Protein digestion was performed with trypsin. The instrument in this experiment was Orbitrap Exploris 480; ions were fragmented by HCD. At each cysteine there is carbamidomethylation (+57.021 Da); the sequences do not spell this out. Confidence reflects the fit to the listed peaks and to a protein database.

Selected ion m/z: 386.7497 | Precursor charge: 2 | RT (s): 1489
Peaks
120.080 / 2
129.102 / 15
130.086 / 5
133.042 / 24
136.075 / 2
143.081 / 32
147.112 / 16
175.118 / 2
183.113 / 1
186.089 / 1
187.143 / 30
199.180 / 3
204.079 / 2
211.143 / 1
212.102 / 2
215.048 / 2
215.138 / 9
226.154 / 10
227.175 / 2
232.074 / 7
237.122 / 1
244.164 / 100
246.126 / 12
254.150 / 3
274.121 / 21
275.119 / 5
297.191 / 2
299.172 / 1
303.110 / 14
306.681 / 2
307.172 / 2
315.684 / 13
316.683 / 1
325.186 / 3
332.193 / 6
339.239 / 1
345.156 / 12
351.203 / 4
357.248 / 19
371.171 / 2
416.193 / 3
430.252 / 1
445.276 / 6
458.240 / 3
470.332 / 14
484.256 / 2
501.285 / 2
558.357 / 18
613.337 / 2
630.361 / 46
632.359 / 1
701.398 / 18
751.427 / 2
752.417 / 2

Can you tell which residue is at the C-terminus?
Lysine (K).

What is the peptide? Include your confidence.
TLIIGQK - probable

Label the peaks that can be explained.
y1-H2O = 129.10 | y1-NH3 = 130.09 | y1 = 147.11 | a2 = 187.14 | b2 = 215.14 | y3 = 332.19 | y4 = 445.28 | y5 = 558.36